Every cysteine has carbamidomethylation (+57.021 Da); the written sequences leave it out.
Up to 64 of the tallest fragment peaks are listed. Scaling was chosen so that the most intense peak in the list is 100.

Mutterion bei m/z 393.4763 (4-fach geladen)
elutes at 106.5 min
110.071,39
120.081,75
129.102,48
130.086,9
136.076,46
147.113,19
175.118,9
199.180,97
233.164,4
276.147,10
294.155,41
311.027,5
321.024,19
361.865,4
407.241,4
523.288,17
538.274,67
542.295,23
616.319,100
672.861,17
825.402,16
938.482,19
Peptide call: ILIGVHIEKEYEK
How sure: confident, 99%
Modified residues: none; Error: -0.3 ppm; Matched intensity: 76%; Bonds covered: 6 of 12; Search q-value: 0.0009; From protein: Paraquat-inducible protein B (PP_0599, Q88Q96); Position in protein: 437-449; Protein's organism: Pseudomonas putida; Order not shown by the fragments: G4-V5, E8-E12
Annotated peaks:
110.071,39 "H immonium"
120.081,75 "?"
129.102,48 "y1-H2O"
130.086,9 "y1-NH3"
136.076,46 "Y immonium"
147.113,19 "y1"
175.118,9 "?"
199.180,97 "a2"
233.164,4 "?"
276.147,10 "?"
294.155,41 "internal-GVH"
311.027,5 "?"
321.024,19 "?"
361.865,4 "?"
407.241,4 "internal-IGVH"
523.288,17 "?"
538.274,67 "y8(2+)"
542.295,23 "?"
616.319,100 "y10(2+)"
672.861,17 "y11(2+)"
825.402,16 "y6"
938.482,19 "y7"

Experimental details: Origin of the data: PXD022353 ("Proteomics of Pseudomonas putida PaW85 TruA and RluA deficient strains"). organism=Pseudomonas putida KT2440. Cells grown in M9 glucose + casamino acids to mid-log (OD580 ~1.0); whole-cell proteome trypsin digested; label-free LC-MS/MS on Agilent 1200 nanoLC with LTQ Orbitrap XL; MaxQuant/Perseus quantification. Experimental condition: strain: PaW85 (KT2440 isogenic); material: whole cells; genotype: wild type; medium: M9 glucose + casamino acids; time: mid-log phase. Enzyme: trypsin. Spectrometer: LTQ Orbitrap XL.